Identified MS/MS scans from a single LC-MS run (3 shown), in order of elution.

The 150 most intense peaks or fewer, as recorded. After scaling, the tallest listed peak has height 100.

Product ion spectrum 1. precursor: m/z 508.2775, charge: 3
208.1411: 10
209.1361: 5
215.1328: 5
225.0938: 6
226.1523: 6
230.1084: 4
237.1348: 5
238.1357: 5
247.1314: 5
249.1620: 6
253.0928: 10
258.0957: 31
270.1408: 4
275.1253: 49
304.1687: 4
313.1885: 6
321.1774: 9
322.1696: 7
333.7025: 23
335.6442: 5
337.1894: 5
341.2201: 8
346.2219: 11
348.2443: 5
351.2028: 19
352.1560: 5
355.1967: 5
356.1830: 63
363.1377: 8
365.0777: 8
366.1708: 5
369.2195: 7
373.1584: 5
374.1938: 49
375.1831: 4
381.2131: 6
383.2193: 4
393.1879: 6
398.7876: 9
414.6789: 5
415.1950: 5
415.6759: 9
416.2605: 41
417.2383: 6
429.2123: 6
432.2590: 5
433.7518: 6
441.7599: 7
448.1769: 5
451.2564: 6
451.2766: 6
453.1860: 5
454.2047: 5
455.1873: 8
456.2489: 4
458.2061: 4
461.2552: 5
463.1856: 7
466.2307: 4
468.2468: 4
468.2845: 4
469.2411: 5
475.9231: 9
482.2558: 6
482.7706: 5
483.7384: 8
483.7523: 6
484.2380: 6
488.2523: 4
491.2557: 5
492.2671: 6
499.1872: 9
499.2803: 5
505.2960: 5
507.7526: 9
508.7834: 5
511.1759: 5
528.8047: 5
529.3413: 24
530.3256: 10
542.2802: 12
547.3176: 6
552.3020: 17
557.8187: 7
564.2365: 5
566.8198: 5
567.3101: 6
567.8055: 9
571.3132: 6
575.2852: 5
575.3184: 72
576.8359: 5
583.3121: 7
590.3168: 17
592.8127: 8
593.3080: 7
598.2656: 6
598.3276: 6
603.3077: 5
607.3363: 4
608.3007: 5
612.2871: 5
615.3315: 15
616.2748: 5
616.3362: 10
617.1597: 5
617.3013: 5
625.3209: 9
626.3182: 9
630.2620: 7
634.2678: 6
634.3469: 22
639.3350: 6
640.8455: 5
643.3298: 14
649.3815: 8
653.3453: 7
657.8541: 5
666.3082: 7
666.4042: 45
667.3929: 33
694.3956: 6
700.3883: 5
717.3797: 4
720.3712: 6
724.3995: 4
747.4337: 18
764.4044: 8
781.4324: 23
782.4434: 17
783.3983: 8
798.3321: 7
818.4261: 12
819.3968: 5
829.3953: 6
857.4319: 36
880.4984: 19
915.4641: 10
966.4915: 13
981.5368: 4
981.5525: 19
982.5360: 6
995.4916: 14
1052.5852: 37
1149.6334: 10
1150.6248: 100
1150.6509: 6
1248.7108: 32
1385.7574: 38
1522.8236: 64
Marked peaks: 416.2605 y_3+ +IQR, 529.3413 y_4+ +I, 666.4042 y_5+ +H, 333.7025 y_5++, 781.4324 y_6+ +D, 880.4984 y_7+ +V, 981.5525 y_8+ +T, 1052.5852 y_9+ +A, 1149.6334 y_10+ +P, 575.3184 y_10++, 1248.7108 y_11+ +V, 1385.7574 y_12+ +H, 275.1253 b_2+ +HH, 374.1938 b_3+ +V, 542.2802 b_5+ +PA, 643.3298 b_6+ +T, 322.1696 b_6++, 857.4319 b_8+ +VD, 429.2123 b_8++, 649.3815 y_5-NH3+, 764.4044 y_6-NH3+, 482.7706 y_8-NH3++, 356.1830 b_3-H2O+, 625.3209 b_6-H2O+, 724.3995 b_7-H2O+, 247.1314 a_2+, 615.3315 a_6+, 1522.8236 precursor+, 237.1348 internal-HV, 253.0928 internal-DH, 484.2380 internal-PATVD, 616.3362 a_6+ M+1
Candidate: HHVPATVDHIIQR (confidence 99%)

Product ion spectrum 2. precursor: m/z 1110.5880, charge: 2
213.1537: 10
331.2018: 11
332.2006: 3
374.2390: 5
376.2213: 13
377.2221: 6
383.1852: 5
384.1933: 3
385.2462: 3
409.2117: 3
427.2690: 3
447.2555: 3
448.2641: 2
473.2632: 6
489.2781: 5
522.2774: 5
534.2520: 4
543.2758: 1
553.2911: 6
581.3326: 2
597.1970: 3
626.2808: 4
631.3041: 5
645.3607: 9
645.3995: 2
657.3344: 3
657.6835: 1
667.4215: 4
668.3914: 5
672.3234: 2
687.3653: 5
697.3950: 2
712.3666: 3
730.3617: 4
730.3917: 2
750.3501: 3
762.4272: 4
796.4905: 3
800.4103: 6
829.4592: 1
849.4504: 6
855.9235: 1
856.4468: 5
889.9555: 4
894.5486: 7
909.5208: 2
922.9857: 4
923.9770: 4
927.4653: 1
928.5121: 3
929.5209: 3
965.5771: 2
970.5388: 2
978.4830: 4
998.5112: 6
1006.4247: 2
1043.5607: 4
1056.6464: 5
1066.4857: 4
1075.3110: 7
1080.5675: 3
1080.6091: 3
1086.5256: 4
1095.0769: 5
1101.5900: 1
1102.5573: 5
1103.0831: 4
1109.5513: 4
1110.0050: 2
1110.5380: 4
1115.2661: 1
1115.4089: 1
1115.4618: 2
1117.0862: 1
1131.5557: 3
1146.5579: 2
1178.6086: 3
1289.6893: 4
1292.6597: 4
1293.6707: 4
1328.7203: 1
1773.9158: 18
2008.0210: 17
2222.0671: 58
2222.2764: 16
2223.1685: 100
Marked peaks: 374.2390 y_3+ +QVK, 645.3607 y_5+ +RD, 849.4504 y_7+ +GF, 978.4830 y_8+ +E, 1178.6086 y_10+ +VT, 1292.6597 y_11+ +N, 1773.9158 y_16+, 922.9857 y_17++ +A, 2008.0210 y_18+ +Y, 376.2213 b_3+ +VLY, 447.2555 b_4+ +A, 730.3617 b_7+ +PDA, 829.4592 b_8+ +V, 928.5121 b_9+ +V, 923.9770 b_17++, 687.3653 y_12-H2O++, 712.3666 b_7-H2O+, 1101.5900 precursor-H2O++, 377.2221 b_3+ M+1, 929.5209 b_9+ M+1, 1293.6707 y_11+ M+1
Candidate: VLYAPDAVVNVTEGFRDQVK (confidence 99%)

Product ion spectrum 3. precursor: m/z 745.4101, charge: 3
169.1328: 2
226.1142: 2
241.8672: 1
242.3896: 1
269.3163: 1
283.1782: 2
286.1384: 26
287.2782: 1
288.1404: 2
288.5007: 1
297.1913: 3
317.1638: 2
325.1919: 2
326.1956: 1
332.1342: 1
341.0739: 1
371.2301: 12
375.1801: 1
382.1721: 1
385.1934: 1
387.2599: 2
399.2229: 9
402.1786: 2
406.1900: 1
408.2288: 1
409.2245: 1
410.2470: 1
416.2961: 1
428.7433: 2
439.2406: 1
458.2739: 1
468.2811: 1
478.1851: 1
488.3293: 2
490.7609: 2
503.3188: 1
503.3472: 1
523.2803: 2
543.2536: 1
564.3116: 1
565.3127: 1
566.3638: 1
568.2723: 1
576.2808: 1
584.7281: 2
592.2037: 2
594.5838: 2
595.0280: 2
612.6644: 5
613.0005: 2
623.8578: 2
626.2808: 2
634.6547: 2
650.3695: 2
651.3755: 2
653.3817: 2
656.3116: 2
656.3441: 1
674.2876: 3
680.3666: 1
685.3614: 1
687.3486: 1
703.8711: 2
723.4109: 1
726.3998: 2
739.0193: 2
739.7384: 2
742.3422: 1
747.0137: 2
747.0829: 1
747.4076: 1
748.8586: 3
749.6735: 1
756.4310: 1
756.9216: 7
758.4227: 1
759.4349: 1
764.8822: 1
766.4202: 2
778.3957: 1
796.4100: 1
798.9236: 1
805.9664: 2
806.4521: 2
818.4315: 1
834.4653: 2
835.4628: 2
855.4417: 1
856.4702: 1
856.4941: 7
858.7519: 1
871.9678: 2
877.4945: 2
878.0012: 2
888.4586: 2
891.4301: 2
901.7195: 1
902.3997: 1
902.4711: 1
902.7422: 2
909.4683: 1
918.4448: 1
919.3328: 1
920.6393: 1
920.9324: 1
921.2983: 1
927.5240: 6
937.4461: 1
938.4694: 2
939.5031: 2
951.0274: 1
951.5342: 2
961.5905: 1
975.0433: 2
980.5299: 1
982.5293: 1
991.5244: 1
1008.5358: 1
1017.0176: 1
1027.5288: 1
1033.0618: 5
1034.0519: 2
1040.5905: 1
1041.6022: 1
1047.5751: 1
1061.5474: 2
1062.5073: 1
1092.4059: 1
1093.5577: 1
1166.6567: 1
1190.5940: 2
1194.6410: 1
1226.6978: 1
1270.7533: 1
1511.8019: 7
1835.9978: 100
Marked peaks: 416.2961 y_3+ +KLR, 856.4941 y_7+, 428.7433 y_7++, 927.5240 y_8+ +A, 1226.6978 y_10+ +WL, 1511.8019 y_13+ +PTS, 834.4653 y_15++ +GV, 1835.9978 y_17+ +PA, 975.0433 y_18++ +I, 650.3695 y_18+++, 726.3998 y_20+++ +LD, 286.1384 b_3+ +GLD, 399.2229 b_4+ +I, 723.4109 b_8+, 1008.5358 b_11+ +PTS, 747.4076 y_13-H2O++, 371.2301 a_4+, 739.7384 precursor-NH3+++
Candidate: GLDIPAGVPTSWLAPDLDKLR (confidence 90%)

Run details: The biological material was derived from Caulobacter vibrioides NA1000. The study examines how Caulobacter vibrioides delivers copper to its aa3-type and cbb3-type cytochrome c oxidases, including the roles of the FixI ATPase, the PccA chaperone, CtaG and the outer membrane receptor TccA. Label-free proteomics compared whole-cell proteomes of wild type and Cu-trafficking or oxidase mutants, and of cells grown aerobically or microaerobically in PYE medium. The sample: strain: NA1000; material: whole cells. Proteins were subjected to digestion with trypsin. The mass spectrometer was timsTOF Pro.